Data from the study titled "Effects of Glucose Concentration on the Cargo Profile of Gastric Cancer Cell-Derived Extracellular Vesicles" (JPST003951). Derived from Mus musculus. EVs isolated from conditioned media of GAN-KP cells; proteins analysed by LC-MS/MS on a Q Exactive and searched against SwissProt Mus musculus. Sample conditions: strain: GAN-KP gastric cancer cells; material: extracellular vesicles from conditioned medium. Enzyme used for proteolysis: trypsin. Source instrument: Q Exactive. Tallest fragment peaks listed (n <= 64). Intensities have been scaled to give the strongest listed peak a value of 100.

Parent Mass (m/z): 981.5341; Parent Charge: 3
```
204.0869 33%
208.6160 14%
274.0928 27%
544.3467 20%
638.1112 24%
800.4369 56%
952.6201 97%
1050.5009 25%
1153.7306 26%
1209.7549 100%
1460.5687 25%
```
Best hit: VM(+15.99)AQALGIPATEC(+57.02)EFVGSLPVIVVGQLK - toss-up, 60%; or something unlisted - toss-up, 40%
Observed mass: 2941.580 Da
Marked peaks: y5 at 544.35; b8 at 800.44; y9 at 952.62; y12 at 1209.75